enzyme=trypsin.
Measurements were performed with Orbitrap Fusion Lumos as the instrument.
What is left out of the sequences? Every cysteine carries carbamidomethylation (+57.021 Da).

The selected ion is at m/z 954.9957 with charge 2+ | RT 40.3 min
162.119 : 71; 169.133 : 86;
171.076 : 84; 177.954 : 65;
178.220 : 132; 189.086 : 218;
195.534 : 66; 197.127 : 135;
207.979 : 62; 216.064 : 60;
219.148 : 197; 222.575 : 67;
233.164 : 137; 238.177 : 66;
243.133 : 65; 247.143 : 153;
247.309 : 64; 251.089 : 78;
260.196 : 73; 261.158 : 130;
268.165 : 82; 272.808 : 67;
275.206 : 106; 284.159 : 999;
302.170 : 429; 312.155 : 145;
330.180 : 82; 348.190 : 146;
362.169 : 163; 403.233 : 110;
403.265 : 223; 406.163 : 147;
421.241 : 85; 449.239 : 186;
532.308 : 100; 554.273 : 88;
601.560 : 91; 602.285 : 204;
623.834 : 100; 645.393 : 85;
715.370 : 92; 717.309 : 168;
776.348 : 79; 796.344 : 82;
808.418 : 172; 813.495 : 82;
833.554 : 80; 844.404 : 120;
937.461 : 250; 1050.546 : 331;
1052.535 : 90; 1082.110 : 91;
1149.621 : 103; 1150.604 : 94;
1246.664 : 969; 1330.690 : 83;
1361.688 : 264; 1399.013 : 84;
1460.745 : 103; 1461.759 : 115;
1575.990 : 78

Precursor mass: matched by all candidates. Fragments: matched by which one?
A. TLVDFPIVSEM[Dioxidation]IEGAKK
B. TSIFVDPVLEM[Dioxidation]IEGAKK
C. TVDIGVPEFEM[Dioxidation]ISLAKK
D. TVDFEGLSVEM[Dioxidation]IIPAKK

B; TSIFVDPVLEM[Dioxidation]IEGAKK.

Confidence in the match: 0.90
Peaks accounted for:
PV-CO internal	169.133
b2-H2O	171.076
b2	189.086
PV internal	197.127
FV-CO internal	219.148
IF-CO internal	233.164
LE internal	243.133
FV internal	247.143
IF internal	261.158
y2	275.206
b3-H2O	284.159
b3	302.170
VDP internal	312.155
SIF-H2O internal	330.180
SIF internal	348.190
FVD internal	362.169
y4	403.265
LEM[Dioxidation] internal	406.163
a4	421.241
b4	449.239
y5	532.308
PVLEM[Dioxidation] internal	602.285
y11 2+	623.834
y6	645.393
PVLEM[Dioxidation]I internal	715.370
y7	808.418
y8	937.461
y9	1050.546
y10	1149.621
y11	1246.664
y12	1361.688
y13	1460.745
y13 isotope	1461.759